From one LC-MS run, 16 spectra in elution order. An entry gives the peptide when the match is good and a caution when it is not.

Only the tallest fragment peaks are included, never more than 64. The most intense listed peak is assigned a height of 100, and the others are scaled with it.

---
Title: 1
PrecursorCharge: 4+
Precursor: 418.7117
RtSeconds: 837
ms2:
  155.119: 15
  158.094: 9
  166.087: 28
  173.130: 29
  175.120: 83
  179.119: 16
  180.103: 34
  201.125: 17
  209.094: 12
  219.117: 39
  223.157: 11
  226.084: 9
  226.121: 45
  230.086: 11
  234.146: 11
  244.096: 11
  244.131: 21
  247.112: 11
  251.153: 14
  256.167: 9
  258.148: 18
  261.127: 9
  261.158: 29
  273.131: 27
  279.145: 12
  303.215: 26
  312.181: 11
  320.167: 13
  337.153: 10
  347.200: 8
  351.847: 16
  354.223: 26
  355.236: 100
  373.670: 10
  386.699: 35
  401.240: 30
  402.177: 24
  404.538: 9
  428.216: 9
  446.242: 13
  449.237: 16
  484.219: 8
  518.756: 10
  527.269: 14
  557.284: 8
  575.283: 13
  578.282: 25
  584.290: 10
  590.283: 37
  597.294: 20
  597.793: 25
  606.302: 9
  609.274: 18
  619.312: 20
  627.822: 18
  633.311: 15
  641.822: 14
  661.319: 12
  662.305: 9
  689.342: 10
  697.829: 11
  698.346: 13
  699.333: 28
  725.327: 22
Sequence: RREDRPQN(+0.98)GTAENK - 35%; or anything else - 65%
Neutral mass: 1670.818 Da
Fragment ions:
261.158: y2
619.312: y6
557.284: b4
279.145: b4^2+
527.269: b8^2+
351.847: b8^3+
606.302: b10^2+
404.538: b10^3+
641.822: b11^2+
428.216: b11^3+
244.131: y2-NH3
273.131: y5-NH3^2+
518.756: b8-NH3^2+
597.294: b10-H2O^2+
597.793: b10-NH3^2+
633.311: b11-NH3^2+
697.829: b12-NH3^2+

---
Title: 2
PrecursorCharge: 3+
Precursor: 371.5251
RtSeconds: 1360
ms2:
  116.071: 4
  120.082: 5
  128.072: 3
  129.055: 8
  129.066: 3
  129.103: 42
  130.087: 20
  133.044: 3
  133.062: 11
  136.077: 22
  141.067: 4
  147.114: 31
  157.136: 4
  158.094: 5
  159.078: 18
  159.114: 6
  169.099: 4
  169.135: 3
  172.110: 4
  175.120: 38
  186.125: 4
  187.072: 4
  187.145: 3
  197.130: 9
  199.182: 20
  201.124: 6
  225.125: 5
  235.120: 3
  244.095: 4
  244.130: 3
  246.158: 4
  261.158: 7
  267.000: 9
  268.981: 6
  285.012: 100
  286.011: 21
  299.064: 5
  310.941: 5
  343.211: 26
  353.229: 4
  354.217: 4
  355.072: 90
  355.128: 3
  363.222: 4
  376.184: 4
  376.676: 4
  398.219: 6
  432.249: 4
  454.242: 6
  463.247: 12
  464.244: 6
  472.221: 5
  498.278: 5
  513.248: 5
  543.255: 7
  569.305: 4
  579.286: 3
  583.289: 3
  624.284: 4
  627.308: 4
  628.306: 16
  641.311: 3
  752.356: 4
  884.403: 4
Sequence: DAERAPEPAR with an M+1 precursor - 99%
Bond coverage: 6 of 9 | Neutral mass: 1111.553 Da (M+1 peak) | Residues the ladder does not order: D1-A2, E3-R4, P6-E7
Fragment ions:
175.120: y1
246.158: y2
343.211: y3
172.110: y3^2+
569.305: y5
463.247: y8^2+
187.072: b2
472.221: b4
543.255: b5
158.094: y1-NH3
454.242: y4-H2O
159.078: a2

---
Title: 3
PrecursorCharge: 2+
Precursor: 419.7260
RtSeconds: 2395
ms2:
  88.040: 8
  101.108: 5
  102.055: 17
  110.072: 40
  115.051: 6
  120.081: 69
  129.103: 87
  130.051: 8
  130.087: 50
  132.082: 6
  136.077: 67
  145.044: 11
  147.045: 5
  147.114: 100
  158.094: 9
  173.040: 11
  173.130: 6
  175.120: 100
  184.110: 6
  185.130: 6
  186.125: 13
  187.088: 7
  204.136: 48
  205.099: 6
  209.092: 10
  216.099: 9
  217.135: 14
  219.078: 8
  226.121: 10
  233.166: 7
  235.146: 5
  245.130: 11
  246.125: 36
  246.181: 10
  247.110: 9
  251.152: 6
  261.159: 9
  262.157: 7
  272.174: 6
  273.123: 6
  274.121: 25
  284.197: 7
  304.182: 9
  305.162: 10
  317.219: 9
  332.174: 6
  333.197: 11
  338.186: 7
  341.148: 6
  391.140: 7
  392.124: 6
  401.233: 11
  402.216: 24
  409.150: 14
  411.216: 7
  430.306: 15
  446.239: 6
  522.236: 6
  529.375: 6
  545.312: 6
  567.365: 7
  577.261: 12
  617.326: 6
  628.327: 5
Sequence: (+42.01)-DNHLLGK - 75%; or anything else - 25%
Neutral mass: 837.437 Da
Fragment ions:
147.114: y1
204.136: y2
317.219: y3
430.306: y4
567.365: y5
409.150: b3
522.236: b4
129.103: y1-H2O
130.087: y1-NH3
186.125: y2-H2O
391.140: b3-H2O
392.124: b3-NH3
130.051: a1
411.216: precursor-NH3^2+
284.197: LLG internal
88.040: imm(D)
101.108: imm(K)
110.072: imm(H)

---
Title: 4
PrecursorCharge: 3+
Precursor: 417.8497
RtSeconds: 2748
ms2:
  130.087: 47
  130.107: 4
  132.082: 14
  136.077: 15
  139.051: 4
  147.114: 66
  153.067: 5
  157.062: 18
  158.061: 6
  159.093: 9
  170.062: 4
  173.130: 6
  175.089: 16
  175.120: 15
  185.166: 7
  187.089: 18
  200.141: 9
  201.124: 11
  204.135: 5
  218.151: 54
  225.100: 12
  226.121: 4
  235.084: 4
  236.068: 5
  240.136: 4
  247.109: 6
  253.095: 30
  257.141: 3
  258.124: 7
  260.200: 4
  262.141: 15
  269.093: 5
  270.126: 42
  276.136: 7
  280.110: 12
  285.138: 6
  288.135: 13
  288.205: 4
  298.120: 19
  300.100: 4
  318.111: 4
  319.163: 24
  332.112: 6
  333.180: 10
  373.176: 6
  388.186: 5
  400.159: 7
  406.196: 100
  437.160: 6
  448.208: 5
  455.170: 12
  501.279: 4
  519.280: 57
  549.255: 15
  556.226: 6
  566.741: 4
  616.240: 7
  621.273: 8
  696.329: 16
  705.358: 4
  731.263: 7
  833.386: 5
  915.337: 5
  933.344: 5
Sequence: TW(+15.99)DHFTDDAK - 40%; or TWDH(+15.99)FTDDAK - 25%; or anything else - 35%
Neutral mass: 1250.527 Da
Fragment ions (first sequence):
147.114: y1
218.151: y2
333.180: y3
448.208: y4
549.255: y5
696.329: y6
833.386: y7
556.226: b4
130.087: y1-NH3
200.141: y2-H2O
201.124: y2-NH3
566.741: y9-H2O^2+
276.136: a2
332.112: TDD internal
455.170: W(+15.99)DH internal
159.093: imm(W)

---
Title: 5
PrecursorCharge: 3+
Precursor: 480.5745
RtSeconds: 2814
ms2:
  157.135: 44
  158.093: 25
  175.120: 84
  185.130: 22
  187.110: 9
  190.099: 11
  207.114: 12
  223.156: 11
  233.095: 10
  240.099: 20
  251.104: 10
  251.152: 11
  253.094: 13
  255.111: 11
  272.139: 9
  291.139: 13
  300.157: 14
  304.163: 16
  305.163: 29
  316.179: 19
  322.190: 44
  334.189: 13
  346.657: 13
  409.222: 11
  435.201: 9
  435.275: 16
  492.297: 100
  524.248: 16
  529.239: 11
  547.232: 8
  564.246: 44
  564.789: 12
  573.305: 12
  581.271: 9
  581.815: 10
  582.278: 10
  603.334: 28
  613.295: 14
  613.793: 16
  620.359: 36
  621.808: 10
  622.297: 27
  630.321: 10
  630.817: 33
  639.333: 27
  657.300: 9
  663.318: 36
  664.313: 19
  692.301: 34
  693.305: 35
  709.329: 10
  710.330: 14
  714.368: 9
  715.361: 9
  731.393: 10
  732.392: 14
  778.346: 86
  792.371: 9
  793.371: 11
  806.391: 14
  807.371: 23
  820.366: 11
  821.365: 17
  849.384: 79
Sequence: YDREQQQGLFR - 99%
Bond coverage: 8 of 10 | Neutral mass: 1438.702 Da | Peptide ends: one end was not made by the enzyme | Residues the ladder does not order: Y1-R3
Fragment ions:
175.120: y1
322.190: y2
435.275: y3
492.297: y4
620.359: y5
435.201: b3
564.246: b4
692.301: b5
346.657: b5^2+
820.366: b6
158.093: y1-NH3
305.163: y2-NH3
603.334: y5-NH3
731.393: y6-NH3
630.321: y10-NH3^2+
251.104: a2
664.313: a5
792.371: a6
529.239: DREQ internal

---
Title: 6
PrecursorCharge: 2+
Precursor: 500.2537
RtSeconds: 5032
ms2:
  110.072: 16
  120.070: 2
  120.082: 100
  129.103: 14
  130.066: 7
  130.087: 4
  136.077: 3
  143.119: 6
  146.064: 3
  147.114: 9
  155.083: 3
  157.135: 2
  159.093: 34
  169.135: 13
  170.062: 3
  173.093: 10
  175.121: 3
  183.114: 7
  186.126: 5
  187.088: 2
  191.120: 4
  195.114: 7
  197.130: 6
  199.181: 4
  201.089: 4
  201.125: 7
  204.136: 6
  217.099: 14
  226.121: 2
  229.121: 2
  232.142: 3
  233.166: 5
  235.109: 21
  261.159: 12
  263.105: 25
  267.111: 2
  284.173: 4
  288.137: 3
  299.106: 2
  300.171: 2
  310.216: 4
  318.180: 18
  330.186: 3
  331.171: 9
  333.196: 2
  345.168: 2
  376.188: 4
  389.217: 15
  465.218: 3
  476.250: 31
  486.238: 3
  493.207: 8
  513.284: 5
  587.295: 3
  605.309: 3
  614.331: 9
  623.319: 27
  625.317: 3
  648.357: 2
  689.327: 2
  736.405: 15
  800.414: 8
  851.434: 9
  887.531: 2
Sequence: FDLFSAGGGK with an M+1 precursor - 99%
Bond coverage: 9 of 9 | Neutral mass: 998.493 Da (M+1 peak) | Residues the ladder does not order: none
Fragment ions:
147.114: y1
204.136: y2
261.159: y3
318.180: y4
389.217: y5
195.114: y5^2+
476.250: y6
623.319: y7
736.405: y8
851.434: y9
263.105: b2
376.188: b3
129.103: y1-H2O
130.087: y1-NH3
186.126: y2-H2O
300.171: y4-H2O
605.309: y7-H2O
235.109: a2
201.125: DL-CO internal
229.121: DL internal
120.082: imm(F)

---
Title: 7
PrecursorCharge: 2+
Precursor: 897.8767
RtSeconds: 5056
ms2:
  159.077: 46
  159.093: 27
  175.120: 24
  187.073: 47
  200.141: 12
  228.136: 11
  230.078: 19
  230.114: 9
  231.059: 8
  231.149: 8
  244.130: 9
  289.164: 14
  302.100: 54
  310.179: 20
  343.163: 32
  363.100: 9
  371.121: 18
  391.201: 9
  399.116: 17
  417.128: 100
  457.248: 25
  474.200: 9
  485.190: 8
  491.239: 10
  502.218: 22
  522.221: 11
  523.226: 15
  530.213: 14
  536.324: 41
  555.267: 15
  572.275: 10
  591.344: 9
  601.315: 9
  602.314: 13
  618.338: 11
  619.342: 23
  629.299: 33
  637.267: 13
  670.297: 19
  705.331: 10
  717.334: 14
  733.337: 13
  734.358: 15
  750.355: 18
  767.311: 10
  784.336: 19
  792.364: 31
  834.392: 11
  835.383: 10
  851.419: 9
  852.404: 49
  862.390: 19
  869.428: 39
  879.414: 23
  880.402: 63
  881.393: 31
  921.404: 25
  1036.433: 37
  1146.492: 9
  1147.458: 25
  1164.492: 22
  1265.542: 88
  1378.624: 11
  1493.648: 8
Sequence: N(+0.98)ADDITQDEYGDFYK - 98%
Bond coverage: 12 of 14 | Neutral mass: 1793.739 Da | Residues the ladder does not order: N1-A2, Y14-K15
Fragment ions:
310.179: y2
457.248: y3
572.275: y4
629.299: y5
792.364: y6
921.404: y7
1036.433: y8
1164.492: y9
1265.542: y10
1378.624: y11
1493.648: y12
187.073: b2
302.100: b3
417.128: b4
530.213: b5
1146.492: y9-H2O
1147.458: y9-NH3
399.116: b4-H2O
159.077: a2
502.218: a5
230.114: TQ internal

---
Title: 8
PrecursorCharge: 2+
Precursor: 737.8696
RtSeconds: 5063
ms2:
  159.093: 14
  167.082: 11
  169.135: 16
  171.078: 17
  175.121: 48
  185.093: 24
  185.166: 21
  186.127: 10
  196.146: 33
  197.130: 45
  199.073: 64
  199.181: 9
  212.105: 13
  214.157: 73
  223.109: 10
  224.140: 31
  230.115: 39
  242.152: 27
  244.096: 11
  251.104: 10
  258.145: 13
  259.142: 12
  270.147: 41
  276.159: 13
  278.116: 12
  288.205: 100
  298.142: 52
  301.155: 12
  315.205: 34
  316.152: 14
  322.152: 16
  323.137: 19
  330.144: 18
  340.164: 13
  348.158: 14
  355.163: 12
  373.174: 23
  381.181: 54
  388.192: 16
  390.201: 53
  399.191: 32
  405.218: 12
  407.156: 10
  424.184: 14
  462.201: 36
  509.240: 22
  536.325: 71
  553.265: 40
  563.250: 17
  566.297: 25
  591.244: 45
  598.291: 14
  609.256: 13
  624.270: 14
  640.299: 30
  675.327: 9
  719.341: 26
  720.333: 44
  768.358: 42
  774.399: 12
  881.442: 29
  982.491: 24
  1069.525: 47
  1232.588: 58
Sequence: QLYSTLSDYDIR with an M+1 precursor - 99%
Bond coverage: 8 of 11 | Neutral mass: 1473.725 Da (M+1 peak) | Residues the ladder does not order: Q1-L2, S7-D8, Y9-D10
Fragment ions:
175.121: y1
288.205: y2
566.297: y4
768.358: y6
881.442: y7
982.491: y8
1069.525: y9
1232.588: y10
242.152: b2
405.218: b3
224.140: b2-H2O
388.192: b3-NH3
214.157: a2
298.142: LSD-H2O internal
316.152: LSD internal

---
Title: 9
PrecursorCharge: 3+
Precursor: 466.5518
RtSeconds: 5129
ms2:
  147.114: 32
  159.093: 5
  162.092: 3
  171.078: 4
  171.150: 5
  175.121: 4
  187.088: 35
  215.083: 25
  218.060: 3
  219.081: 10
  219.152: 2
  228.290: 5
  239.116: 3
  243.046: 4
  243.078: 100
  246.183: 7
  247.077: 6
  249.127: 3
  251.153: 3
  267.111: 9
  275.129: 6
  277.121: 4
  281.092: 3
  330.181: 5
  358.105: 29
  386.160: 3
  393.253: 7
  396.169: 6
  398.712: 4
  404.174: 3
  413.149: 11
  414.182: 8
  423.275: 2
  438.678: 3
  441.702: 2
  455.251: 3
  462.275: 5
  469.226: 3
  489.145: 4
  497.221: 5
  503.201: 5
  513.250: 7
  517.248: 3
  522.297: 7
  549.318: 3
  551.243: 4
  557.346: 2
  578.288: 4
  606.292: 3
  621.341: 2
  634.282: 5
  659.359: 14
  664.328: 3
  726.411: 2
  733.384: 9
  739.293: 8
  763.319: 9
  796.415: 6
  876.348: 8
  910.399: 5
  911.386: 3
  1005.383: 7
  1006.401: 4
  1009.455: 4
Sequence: none found
Neutral mass: 1396.634 Da

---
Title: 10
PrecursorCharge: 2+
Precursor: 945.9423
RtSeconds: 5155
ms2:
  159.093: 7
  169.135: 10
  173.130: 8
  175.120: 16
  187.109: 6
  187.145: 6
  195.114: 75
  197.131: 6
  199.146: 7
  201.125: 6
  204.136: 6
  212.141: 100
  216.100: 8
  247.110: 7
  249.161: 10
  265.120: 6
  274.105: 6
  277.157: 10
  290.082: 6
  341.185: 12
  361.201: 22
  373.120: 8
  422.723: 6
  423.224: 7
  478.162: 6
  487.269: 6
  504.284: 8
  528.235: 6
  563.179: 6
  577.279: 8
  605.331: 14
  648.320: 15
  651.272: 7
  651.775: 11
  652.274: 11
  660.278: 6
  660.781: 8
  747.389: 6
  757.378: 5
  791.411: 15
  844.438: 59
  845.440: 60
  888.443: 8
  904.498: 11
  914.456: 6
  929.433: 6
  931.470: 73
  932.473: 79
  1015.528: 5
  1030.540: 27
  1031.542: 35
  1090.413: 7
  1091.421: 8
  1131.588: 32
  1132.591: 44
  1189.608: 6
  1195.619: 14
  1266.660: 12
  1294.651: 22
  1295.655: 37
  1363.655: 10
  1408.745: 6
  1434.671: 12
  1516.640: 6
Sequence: NTM(+15.99)DFAYQLWTK(+57.02)DGK - 25%; or NTM(+15.99)DFAYQLWTKDGK(+57.02) - 10%; or anything else - 65%
Neutral mass: 1889.870 Da
Fragment ions (first sequence):
204.136: y2
504.284: y4
605.331: y5
791.411: y6
904.498: y7
1195.619: y9
1266.660: y10
216.100: b2
478.162: b4
187.109: y2-NH3
1015.528: y8-NH3
159.093: imm(W)

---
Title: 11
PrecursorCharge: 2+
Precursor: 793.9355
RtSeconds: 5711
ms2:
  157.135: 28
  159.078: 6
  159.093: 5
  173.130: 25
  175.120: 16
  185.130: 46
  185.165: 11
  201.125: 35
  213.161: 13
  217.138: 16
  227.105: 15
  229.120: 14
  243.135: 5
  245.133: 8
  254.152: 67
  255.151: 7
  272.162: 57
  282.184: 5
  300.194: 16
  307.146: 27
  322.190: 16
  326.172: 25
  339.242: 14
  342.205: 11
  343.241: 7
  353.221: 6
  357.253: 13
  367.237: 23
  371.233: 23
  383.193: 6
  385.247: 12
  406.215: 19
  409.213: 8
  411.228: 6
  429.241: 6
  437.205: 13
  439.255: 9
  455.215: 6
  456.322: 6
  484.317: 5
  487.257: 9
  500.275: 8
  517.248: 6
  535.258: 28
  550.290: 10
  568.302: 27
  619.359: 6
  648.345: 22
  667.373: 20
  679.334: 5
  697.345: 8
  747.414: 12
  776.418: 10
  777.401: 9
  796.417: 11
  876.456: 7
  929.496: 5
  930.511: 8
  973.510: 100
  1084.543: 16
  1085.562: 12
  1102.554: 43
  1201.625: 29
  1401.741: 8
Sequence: IASLVEPEVIEVC(+57.02)K with an M+1 precursor - 99%
Bond coverage: 11 of 13 | Neutral mass: 1585.856 Da (M+1 peak) | Residues the ladder does not order: I1-A2, C13-K14
Fragment ions:
307.146: y2
406.215: y3
535.258: y4
648.345: y5
747.414: y6
876.456: y7
973.510: y8
487.257: y8^2+
1102.554: y9
1201.625: y10
1401.741: y12
185.130: b2
272.162: b3
385.247: b4
484.317: b5
517.248: y4-H2O
1084.543: y9-H2O
254.152: b3-H2O
367.237: b4-H2O
157.135: a2
357.253: a4
456.322: a5
159.078: AS internal
173.130: SL-CO internal
185.165: LV-CO internal
201.125: SL internal
213.161: LV internal
227.105: EP internal
229.120: VE internal
243.135: IE internal
282.184: SLV-H2O internal
300.194: SLV internal
326.172: VEP internal
342.205: LVE internal
371.233: ASLV internal
429.241: SLVE internal
455.215: VEPE internal
568.302: PEVIE internal
667.373: PEVIEV internal

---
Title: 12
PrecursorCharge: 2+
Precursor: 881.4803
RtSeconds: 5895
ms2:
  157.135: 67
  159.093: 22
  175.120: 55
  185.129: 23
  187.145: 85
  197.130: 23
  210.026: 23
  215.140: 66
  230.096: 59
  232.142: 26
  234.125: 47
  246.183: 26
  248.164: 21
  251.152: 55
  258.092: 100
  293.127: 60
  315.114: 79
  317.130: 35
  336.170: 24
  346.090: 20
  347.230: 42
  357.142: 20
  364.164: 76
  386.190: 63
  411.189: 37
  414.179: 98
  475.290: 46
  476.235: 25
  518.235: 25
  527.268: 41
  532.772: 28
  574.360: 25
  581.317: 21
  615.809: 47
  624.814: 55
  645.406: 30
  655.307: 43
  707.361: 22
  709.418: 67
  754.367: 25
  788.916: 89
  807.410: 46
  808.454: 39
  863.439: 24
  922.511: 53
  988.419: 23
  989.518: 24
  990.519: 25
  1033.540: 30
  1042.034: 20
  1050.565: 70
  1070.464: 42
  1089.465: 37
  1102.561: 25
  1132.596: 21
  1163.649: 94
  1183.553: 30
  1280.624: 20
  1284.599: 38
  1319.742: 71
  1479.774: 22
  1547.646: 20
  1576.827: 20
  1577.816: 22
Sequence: AIPC(+57.02)GVLQNYAVQSLK with an M+1 precursor - 99%
Bond coverage: 10 of 15 | Neutral mass: 1760.946 Da (M+1 peak) | Residues the ladder does not order: A1-I2, G5-V6, Y10-A11, S14-K16
Fragment ions:
347.230: y3
475.290: y4
574.360: y5
808.454: y7
922.511: y8
1050.565: y9
1163.649: y10
1319.742: y12
1479.774: y13
1576.827: y14
788.916: y14^2+
185.129: b2
1033.540: y9-NH3
157.135: a2
315.114: PC(+57.02)G internal
317.130: C(+57.02)GV internal
527.268: PC(+57.02)GVL internal

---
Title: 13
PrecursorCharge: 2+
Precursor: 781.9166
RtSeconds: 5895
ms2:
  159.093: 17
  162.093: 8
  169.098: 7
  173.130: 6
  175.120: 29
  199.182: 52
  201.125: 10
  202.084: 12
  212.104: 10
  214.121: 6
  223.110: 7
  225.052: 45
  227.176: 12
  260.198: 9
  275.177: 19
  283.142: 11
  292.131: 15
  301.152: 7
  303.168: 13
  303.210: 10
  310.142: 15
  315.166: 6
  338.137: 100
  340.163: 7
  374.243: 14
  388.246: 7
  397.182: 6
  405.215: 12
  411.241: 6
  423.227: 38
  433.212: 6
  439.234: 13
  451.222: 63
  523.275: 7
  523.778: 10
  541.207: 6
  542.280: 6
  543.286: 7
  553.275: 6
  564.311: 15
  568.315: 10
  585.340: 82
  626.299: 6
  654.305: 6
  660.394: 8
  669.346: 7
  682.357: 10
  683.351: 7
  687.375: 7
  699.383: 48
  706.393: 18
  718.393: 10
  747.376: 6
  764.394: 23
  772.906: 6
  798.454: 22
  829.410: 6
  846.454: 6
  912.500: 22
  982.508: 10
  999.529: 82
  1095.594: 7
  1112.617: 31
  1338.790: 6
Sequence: SDIIISNVNPNAGVK with a sodium ion in place of a proton (+21.982 Da); the site is not settled - 90%
Neutral mass: 1561.819 Da
Fragment ions:
303.210: y3
374.243: y4
585.340: y6
699.383: y7
798.454: y8
912.500: y9
999.529: y10
1112.617: y11
1338.790: y13
225.052: b2
338.137: b3
451.222: b4
564.311: b5
568.315: y6-NH3
682.357: y7-NH3
982.508: y10-NH3
1095.594: y11-NH3
433.212: b4-H2O
747.376: b7-H2O
846.454: b8-H2O
310.142: a3
423.227: a4
772.906: precursor-H2O^2+
173.130: IS-CO internal
199.182: II-CO internal
201.125: IS internal
202.084: SN internal
212.104: NP internal
214.121: NV internal
227.176: II internal
283.142: PNA internal
301.152: SNV internal
340.163: PNAG internal
439.234: PNAGV internal

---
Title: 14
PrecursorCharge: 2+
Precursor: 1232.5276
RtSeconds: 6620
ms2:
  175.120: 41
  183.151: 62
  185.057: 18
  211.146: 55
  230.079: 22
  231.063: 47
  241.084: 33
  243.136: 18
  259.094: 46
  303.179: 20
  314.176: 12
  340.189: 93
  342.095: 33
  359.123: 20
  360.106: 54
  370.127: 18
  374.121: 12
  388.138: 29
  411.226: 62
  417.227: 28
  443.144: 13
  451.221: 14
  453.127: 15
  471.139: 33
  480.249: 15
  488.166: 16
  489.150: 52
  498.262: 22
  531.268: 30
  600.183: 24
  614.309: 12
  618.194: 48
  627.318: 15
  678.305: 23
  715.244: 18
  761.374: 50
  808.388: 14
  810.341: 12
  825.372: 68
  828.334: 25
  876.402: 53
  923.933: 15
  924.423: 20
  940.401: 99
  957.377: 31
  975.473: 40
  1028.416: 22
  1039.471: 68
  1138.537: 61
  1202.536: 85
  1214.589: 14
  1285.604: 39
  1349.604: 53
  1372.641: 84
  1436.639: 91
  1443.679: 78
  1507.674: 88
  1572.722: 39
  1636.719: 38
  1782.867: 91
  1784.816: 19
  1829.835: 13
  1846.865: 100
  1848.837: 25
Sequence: N(+0.98)DEEEPLEASFYVDFM(+15.99)NNQR - 98%
Bond coverage: 18 of 19 | Neutral mass: 2463.041 Da | Residues the ladder does not order: N1-D2
Fragment ions:
175.120: y1
303.179: y2
417.227: y3
531.268: y4
678.305: y5
825.372: y6
940.401: y7
1039.471: y8
1202.536: y9
1349.604: y10
1436.639: y11
1507.674: y12
1636.719: y13
1846.865: y15
923.933: y15^2+
231.063: b2
360.106: b3
489.150: b4
618.194: b5
715.244: b6
828.334: b7
957.377: b8
1028.416: b9
614.309: y5-CH4SO
761.374: y6-CH4SO
876.402: y7-CH4SO
975.473: y8-CH4SO
1138.537: y9-CH4SO
1285.604: y10-CH4SO
1372.641: y11-CH4SO
1443.679: y12-CH4SO
1572.722: y13-CH4SO
1782.867: y15-CH4SO
1829.835: y15-NH3
342.095: b3-H2O
471.139: b4-H2O
600.183: b5-H2O
183.151: PL-CO internal
211.146: PL internal
241.084: EE-H2O internal
243.136: LE internal
259.094: EE internal
314.176: LEA internal
340.189: EPL internal
370.127: EEE-H2O internal
374.121: DEE internal
388.138: EEE internal
411.226: PLEA internal
498.262: PLEAS internal

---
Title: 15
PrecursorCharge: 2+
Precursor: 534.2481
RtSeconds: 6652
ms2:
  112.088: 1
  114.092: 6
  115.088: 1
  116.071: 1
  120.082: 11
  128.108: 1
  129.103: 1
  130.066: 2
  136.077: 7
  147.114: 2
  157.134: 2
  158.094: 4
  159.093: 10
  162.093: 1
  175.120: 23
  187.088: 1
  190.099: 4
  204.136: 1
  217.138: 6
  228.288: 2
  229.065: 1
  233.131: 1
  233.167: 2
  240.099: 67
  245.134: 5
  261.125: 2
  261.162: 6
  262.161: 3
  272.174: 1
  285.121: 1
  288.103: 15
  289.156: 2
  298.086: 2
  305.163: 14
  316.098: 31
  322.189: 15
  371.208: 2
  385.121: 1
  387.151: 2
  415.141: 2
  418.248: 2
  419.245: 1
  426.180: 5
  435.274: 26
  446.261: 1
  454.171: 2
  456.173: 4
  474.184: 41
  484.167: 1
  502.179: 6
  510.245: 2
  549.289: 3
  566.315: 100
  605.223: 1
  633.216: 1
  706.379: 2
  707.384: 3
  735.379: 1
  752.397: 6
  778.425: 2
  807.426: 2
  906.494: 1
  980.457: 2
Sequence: SD(-18.01)MWMIFR - 75%; or S(-18.01)DMWMIFR - 15%; or anything else - 10%
Neutral mass: 1066.482 Da
Fragment ions (first sequence):
175.120: y1
322.189: y2
435.274: y3
566.315: y4
752.397: y5
980.457: y7
316.098: b3
502.179: b4
633.216: b5
158.094: y1-NH3
305.163: y2-NH3
418.248: y3-NH3
549.289: y4-NH3
298.086: b3-H2O
484.167: b4-H2O
288.103: a3
474.184: a4
605.223: a5
217.138: MI-CO internal
229.065: D(-18.01)M internal
233.167: IF-CO internal
245.134: MI internal
261.162: IF internal
112.088: imm(R-NH3)
120.082: imm(F)
159.093: imm(W)

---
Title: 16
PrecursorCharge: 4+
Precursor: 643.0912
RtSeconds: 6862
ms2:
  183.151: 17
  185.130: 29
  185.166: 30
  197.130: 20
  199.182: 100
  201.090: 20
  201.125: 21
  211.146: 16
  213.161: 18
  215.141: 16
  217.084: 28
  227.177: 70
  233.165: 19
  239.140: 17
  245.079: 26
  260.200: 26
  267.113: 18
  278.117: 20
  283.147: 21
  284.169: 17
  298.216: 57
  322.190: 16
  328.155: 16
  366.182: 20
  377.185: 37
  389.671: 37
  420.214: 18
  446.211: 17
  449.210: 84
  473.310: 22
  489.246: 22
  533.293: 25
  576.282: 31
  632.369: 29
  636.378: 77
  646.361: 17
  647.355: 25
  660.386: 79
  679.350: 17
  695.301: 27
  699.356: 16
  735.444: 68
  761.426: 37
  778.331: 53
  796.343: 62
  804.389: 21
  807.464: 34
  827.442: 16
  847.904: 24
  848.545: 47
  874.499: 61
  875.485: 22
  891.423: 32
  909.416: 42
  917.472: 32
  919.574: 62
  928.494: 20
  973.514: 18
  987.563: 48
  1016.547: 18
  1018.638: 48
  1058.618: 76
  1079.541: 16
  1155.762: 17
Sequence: DEIALHDLPAIIDHVLDISGQER - 90%
Bond coverage: 7 of 22 | Neutral mass: 2568.336 Da | Peptide ends: one end was not made by the enzyme | Residues the ladder does not order: D1-E2, I3-H6, D7-H14, D17-I18, G20-R23
Fragment ions:
489.246: y4
576.282: y5
804.389: y7
917.472: y8
1016.547: y9
245.079: b2
679.350: b6
217.084: a2

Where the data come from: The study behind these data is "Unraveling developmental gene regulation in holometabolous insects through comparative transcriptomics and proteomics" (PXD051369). The sample comes from Bombyx mori. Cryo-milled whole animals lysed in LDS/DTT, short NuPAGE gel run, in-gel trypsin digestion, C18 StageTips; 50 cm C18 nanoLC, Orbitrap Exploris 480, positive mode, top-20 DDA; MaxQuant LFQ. Conditions of this sample: material: whole animal; time: egg, freshly laid (white); stage: egg. The proteins underwent trypsin digestion. The instrument in this experiment was Orbitrap Exploris 480; ions were fragmented by HCD.